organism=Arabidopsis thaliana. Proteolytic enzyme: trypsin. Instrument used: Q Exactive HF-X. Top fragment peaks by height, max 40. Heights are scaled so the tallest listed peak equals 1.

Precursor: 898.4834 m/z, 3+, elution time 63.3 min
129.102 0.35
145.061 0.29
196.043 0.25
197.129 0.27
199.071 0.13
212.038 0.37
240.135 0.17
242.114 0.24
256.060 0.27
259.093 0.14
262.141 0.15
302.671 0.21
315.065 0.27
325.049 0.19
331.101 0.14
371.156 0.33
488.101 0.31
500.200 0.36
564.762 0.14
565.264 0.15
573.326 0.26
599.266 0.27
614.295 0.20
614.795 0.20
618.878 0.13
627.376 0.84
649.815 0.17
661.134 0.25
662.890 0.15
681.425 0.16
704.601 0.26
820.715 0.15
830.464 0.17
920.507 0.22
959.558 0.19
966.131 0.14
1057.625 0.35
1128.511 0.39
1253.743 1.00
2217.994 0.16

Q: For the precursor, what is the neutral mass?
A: In daltons, 2692.428, from (m/z − 1.00728) × 3.

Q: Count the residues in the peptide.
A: 25 amino acid residues.

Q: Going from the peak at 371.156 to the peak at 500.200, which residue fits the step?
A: Taking the difference yields 129.044, in agreement with glutamate (E), residue mass 129.043.

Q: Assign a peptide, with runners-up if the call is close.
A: [Acetyl]-AQEEVQKSADVAAAPVVKEKPITDK, probability 0.99

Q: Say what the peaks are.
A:
262.14  y2 +DK
573.33  y5 +PIT
830.46  y7 +EK
1057.63  y9 +VK
1253.74  y11 +PV
627.38  y11++
662.89  y12++ +A
242.11  b2 +[Acetyl]-AQ
371.16  b3 +E
500.20  b4 +E
599.27  b5 +V
1128.51  b10
564.76  b10++
614.30  b11++ +V
649.82  b12++ +A
129.10  y1-H2O
197.13  internal-PV
240.14  internal-AAP
259.09  internal-EE
681.43  internal-PVVKEK
565.26  b10++ 13C
614.80  b11++ 13C

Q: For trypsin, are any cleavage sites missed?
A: Missed after K7 and K18; count 2.

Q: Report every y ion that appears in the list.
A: y2, y5, y7, y9, y11 and y12.

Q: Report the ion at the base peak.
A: m/z 1253.743: y11, the last 11 residues (PVVKEKPITDK), charge 1+.

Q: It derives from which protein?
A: Patellin-1 (PATL1, Q56WK6), residues 2 to 26 (other genes whose proteins hold it: 2).